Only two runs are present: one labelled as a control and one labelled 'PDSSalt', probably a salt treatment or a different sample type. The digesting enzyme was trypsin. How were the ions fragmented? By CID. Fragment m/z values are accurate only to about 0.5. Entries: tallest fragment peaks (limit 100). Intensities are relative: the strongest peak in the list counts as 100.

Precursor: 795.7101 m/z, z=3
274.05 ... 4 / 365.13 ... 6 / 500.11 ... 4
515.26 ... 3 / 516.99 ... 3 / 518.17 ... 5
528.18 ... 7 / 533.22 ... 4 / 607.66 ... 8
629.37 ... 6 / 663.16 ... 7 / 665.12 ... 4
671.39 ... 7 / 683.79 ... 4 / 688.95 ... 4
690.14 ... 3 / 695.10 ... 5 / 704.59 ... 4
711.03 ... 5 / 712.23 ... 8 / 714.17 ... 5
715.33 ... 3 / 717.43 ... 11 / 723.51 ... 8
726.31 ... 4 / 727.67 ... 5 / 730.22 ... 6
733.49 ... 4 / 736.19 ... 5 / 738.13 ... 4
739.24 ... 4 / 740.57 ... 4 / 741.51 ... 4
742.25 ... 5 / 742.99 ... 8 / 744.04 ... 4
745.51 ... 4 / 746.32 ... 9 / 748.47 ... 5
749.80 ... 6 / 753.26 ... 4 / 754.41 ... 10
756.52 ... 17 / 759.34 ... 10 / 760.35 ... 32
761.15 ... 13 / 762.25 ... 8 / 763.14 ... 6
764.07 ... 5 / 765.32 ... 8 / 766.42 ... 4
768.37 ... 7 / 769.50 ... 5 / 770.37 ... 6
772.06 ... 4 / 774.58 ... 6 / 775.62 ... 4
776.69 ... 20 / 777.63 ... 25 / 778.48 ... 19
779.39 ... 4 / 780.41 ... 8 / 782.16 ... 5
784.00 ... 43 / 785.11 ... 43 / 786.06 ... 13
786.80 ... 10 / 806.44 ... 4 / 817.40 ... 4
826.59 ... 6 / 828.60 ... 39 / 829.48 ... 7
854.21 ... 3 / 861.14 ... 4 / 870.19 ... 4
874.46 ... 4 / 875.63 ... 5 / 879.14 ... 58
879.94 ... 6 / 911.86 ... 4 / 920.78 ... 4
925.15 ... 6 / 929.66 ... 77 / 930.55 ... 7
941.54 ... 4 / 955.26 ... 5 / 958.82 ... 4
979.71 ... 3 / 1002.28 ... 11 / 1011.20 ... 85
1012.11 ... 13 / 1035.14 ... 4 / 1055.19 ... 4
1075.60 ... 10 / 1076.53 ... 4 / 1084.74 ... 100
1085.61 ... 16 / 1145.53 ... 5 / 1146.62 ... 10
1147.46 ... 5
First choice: GC[+57.0215]FYTTSGGLQSFEHPLNELK
Certainty: 99%
Not ruled out: -
Monoisotopic mass: 2384.1107 Da; Error: -0.9 ppm; Cleavages seen: 7 of 20; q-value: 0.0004; Precursor neutral mass: 2384.108 Da; Residues the ladder does not order: G1-C2, G9-K21
Ions assigned:
365.13 b3
528.18 b4
629.37 b5
712.23 b6-18
730.22 b6
756.52 y13^2
759.34 b14-18^2
817.40 b7
828.60 y15^2
874.46 b8
879.14 y16^2
929.66 y17^2
1002.28 y18-18^2
1011.20 y18^2
1075.60 y19-18^2
1084.74 y19^2